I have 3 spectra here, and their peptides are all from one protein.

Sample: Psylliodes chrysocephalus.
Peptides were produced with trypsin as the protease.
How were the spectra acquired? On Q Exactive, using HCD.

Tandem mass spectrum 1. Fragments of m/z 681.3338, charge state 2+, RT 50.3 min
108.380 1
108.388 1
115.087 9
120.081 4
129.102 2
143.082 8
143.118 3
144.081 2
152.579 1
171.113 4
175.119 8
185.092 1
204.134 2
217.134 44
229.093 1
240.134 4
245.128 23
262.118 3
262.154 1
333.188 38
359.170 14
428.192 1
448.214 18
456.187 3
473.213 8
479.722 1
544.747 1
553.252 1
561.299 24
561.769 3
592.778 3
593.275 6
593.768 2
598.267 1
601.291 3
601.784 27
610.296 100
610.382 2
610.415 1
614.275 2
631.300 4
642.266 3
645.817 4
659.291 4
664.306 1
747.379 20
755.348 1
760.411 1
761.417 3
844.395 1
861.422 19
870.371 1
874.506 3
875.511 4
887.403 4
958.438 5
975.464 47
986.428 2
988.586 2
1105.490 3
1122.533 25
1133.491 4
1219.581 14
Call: AAPFNNWLDGTR
Reliability: 99%
Other contenders: none close
Fragment ions: a2 (115.087), imm(F) (120.081), b2 (143.082), y1 (175.119), internal PF-CO (217.134), internal NN (229.093), b3 (240.134), internal PF (245.128), internal FN (262.118), y3 (333.188), internal PFN (359.170), y4 (448.214), internal PFNN (473.213), y8-NH3^2 (479.722), y9-NH3^2 (553.252), y5 (561.299), y9^2 (561.769), b6-NH3 (598.267), y10-H2O^2 (601.291), y10-NH3^2 (601.784), y10^2 (610.296), y11^2 (645.817), internal PFNNW (659.291), y6 (747.379), y7-NH3 (844.395), y7 (861.422), y8-NH3 (958.438), y8 (975.464), y9 (1122.533), y10 (1219.581)

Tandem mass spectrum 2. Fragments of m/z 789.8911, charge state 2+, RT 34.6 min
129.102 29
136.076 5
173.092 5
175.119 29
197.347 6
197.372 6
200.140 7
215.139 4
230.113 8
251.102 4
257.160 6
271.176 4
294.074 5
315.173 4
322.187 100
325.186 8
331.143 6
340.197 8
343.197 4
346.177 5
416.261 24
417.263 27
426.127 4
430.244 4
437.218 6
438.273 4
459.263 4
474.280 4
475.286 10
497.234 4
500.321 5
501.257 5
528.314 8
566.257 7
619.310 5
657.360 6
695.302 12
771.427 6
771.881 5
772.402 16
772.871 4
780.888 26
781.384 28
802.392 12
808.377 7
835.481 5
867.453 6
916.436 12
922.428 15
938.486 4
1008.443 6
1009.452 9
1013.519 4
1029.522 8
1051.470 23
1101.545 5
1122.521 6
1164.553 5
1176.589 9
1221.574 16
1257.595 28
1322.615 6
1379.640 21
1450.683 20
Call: KAGTGIENIEEDFR
Reliability: 99%
Other contenders: none close
Fragment ions: y1 (175.119), b2 (200.140), internal AGT (230.113), b3 (257.160), y2 (322.187), b4-H2O (340.197), y3 (437.218), a6 (500.321), b6 (528.314), y4 (566.257), b7 (657.360), y5 (695.302), parent-H2O^2 (780.888), parent-NH3^2 (781.384), y6 (808.377), b9-NH3 (867.453), y7 (922.428), b10 (1013.519), y8 (1051.470), y9 (1164.553), y10 (1221.574), b12 (1257.595), y11 (1322.615), y12 (1379.640), y13 (1450.683)

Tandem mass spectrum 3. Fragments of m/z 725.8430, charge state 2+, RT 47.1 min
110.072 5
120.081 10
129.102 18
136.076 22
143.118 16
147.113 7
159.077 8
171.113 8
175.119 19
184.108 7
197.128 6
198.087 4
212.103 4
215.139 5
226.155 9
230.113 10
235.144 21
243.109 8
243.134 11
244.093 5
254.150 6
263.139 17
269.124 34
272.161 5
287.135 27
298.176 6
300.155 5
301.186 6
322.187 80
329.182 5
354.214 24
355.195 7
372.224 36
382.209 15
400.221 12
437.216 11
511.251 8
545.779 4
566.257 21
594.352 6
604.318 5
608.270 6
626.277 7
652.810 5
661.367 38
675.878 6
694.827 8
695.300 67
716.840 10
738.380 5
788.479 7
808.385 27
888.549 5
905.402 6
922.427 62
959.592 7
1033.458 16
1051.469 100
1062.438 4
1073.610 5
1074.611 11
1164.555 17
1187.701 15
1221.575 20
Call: AGTGIENIEEDFR
Reliability: 99%
Other contenders: none close
Fragment ions: imm(F) (120.081), internal GI-CO (143.118), internal GT (159.077), internal GI (171.113), y1 (175.119), b3-H2O (212.103), internal IE-CO (215.139), b3 (230.113), internal IE (243.134), internal EN (244.093), internal TGI-H2O (254.150), b4-H2O (269.124), internal TGI (272.161), b4 (287.135), internal GIE (300.155), y2 (322.187), internal GTGI (329.182), a5 (372.224), b5-H2O (382.209), b5 (400.221), y3 (437.216), b6-H2O (511.251), y4 (566.257), b7-NH3 (626.277), y11-H2O^2 (652.810), y5 (695.300), parent-H2O^2 (716.840), b8-H2O (738.380), y6 (808.385), y7-NH3 (905.402), y7 (922.427), y8-H2O (1033.458), y8 (1051.469), y9 (1164.555), y10 (1221.575)

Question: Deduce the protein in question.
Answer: Alpha-actinin, sarcomeric (PSYICH_LOCUS5733, A0A9P0CRR4).

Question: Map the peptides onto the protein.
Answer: KAGTGIENIEEDFR (53-66), AGTGIENIEEDFR (54-66), AAPFNNWLDGTR (511-522).

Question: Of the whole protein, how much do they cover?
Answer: 26 out of 939 residues (3%).